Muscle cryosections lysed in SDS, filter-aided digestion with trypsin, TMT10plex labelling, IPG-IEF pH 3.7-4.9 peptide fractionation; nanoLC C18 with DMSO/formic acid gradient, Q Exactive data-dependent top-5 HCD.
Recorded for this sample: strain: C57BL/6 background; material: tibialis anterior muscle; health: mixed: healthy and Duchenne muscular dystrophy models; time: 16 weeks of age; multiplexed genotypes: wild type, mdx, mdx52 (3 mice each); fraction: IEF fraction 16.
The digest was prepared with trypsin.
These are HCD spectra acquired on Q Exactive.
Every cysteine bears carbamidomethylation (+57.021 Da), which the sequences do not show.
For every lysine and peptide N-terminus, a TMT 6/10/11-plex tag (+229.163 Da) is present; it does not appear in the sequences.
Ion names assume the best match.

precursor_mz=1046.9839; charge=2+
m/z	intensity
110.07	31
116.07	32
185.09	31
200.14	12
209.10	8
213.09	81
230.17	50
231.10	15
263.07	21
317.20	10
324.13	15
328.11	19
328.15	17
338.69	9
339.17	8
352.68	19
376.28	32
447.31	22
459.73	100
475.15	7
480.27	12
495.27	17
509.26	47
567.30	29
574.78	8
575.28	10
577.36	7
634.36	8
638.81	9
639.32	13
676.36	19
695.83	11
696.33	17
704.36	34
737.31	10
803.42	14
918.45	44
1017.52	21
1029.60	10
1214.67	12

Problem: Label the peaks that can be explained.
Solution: y1 (116.07) | y2 (231.10) | y3 (328.15) | b1 (317.20) | b2 (480.27) | b3 (567.30) | b4 (704.36) | b5 (803.42) | b6 (918.45) | b7 (1017.52) | b8^2 (574.78) | b9^2 (638.81) | b10^2 (695.83) | y2-18 (213.09) | a4 (676.36) | internal M[Oxidation]D (263.07) | internal DPD (328.11) | internal M[Oxidation]DPD (475.15) | imm H (110.07) | tag ion (230.17) | b8^2 13C (575.28) | b9^2 13C (639.32) | b10^2 13C (696.33)

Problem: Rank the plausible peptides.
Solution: {"SYSHVDVMQNIM[Oxidation]DPDP": "99%"}

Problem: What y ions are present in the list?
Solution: y1, y2 and y3.

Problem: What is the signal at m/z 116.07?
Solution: m/z 116.07 is y1: the last residue (P), charge 1+.

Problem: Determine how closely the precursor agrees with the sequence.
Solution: The calculated value is m/z 1046.9795, and the resulting error is +4.2 ppm.

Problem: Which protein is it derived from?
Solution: Malonyl-CoA-acyl carrier protein transacylase, mitochondrial (Mcat, Q8R3F5), residues 366 to 381.